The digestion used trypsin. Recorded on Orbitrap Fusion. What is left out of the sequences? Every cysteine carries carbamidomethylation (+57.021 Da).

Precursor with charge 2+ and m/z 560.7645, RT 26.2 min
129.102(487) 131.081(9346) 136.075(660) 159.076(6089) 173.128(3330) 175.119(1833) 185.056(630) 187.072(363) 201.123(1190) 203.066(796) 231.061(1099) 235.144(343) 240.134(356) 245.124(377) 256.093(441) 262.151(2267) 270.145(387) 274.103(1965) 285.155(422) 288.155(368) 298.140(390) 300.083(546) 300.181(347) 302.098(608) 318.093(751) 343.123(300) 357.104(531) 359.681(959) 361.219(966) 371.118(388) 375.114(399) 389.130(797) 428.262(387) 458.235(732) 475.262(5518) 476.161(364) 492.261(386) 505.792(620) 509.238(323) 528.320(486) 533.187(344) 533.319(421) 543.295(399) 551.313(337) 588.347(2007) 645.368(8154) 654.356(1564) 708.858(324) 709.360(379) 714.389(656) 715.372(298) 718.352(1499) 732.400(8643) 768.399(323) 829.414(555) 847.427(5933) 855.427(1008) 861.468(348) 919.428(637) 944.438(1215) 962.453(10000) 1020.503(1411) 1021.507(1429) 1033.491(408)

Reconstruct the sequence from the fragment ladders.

Precursor m/z = 560.7645, charge = 2+, neutral mass = 1119.514 Da.

Starting from water plus a proton (19.018), the y series reads from the C-terminus:
y1 175.119: +156.101 = R
y2 262.151: +87.032 = S
y3 361.219: +99.068 = V
y4 475.262: +114.043 = N
y5 588.347: +113.085 = L/I
y6 645.368: +57.021 = G
y7 732.400: +87.032 = S
y8 847.427: +115.027 = D
y9 962.453: +115.026 = D
y10 1033.491: +71.038 = A
Last y ion to whole peptide (MH+): 87.03 = S

b-ion series, N-terminus onward, starting at 1.007 (a proton):
b2 159.076: +158.069 = possibly A + S, or G + T
b3 274.103: +115.027 = D
b4 389.130: +115.027 = D
b5 476.161: +87.031 = S
b6 533.187: +57.026 = G

Match = SADDSGINVSR, mass (calc.) = 1119.516 Da. Note that the steps do not separate L from I.

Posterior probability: 99%
Ion assignments: 962.45 [y9] | 131.08 [a2] | 732.40 [y7] | 645.37 [y6] | 159.08 [b2] | 847.43 [y8] | 475.26 [y4] | 262.15 [y2] | 588.35 [y5] | 274.10 [b3] | 175.12 [y1] | 944.44 [y9-H2O] | 231.06 [int. DD] | 361.22 [y3] | 389.13 [b4] | 203.07 [int. DS] | 318.09 [int. DDS] | 458.24 [y4-NH3] | 714.39 [y7-H2O] | 185.06 [int. DS-H2O] | 302.10 [int. ADD] | 829.41 [y8-H2O] | 300.08 [int. DDS-H2O] | 256.09 [b3-H2O] | 285.16 [int. GIN] | 1033.49 [y10] | 375.11 [int. DDSG] | 371.12 [b4-H2O] | 245.12 [y2-NH3] | 476.16 [b5] | 187.07 [int. AD] | 533.19 [b6] | 715.37 [y7-NH3]